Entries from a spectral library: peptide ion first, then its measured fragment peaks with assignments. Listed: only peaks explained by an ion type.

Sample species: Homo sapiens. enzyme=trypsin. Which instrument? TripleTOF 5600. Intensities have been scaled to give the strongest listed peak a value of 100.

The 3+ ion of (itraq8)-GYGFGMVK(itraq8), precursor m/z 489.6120
BEGIN PEAKS
> 104.0536 14 "Imm-M"
> 136.0772 15 "Imm-Y"
> 305.2094 11 "cleaved tag"
> 362.2325 29 "b1"
> 451.3149 100 "y1"
> 497.3022 15 "a2"
> 525.2973 15 "b2"
> 550.3817 36 "y2"
> 582.3177 50 "b3"
> 729.3873 12 "b4"
> 786.4026 46 "b5"
END PEAKS
How sure: confident

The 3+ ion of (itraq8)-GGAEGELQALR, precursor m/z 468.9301
BEGIN PEAKS
> 102.0551 20 "Imm-E"
> 158.0923 16 "y1-NH3"
> 169.0618 6 "int EG-H2O"
> 175.1186 53 "y1"
> 187.0722 22 "int EG"
> 242.1500 15 "int LQ"
> 271.1758 12 "y2-NH3"
> 288.2036 17 "y2"
> 305.2092 8 "cleaved tag"
> 313.1877 10 "int LQA"
> 342.2159 6 "y3-NH3"
> 359.2409 52 "y3"
> 362.2308 52 "b1"
> 391.2574 16 "a2"
> 419.2539 100 "b2"
> 462.2948 42 "a3"
> 487.3004 82 "y4"
> 490.2904 69 "b3"
> 591.3358 7 "a4"
> 600.3811 63 "y5"
> 619.3336 26 "b4"
> 676.3537 28 "b5"
> 729.4251 9 "y6"
> 777.4071 8 "a6"
> 786.4400 42 "y7"
> 805.3926 30 "b6"
END PEAKS
How sure: confident

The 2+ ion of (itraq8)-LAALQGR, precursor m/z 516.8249
BEGIN PEAKS
> 158.0899 32 "y1-NH3"
> 175.1202 69 "y1"
> 215.1181 51 "y2-NH3"
> 305.2116 29 "cleaved tag"
> 418.2947 100 "b1"
> 489.3352 51 "b2"
> 544.3239 31 "y5"
> 560.3713 36 "b3"
> 615.3497 47 "y6"
END PEAKS
How sure: fairly confident

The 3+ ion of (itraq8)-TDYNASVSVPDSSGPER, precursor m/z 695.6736
BEGIN PEAKS
> 136.0769 22 "Imm-Y"
> 175.1205 15 "y1"
> 305.2148 5 "cleaved tag"
> 384.1954 6 "y3-NH3"
> 406.2638 9 "b1"
> 422.6945 7 "y8(2+)"
> 441.2117 5 "y4-NH3"
> 458.2318 6 "y4"
> 521.2863 41 "b2"
> 545.2673 8 "y5"
> 632.3007 40 "y6"
> 684.3577 16 "b3"
> 747.3315 10 "y7"
> 798.3914 29 "b4"
> 827.3618 4 "y8-NH3"
> 844.3856 100 "y8"
> 869.4235 21 "b5"
> 938.4565 6 "b6-H2O"
> 939.4348 6 "b6-NH3"
> 956.4718 5 "b6"
> 1030.4912 13 "y10"
> 1124.5431 15 "b8-H2O"
END PEAKS
How sure: confident

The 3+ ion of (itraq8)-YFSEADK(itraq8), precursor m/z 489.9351
BEGIN PEAKS
> 102.0546 12 "Imm-E"
> 136.0768 19 "Imm-Y"
> 305.2123 23 "cleaved tag"
> 440.2786 25 "a1"
> 451.3168 59 "y1"
> 468.2729 100 "b1"
> 566.3453 42 "y2"
> 587.3479 12 "a2"
> 615.3414 27 "b2"
> 637.3895 20 "y3"
> 674.3880 35 "a3"
> 684.3634 31 "b3-H2O"
> 702.3668 12 "b3"
> 831.4090 11 "b4"
END PEAKS
How sure: confident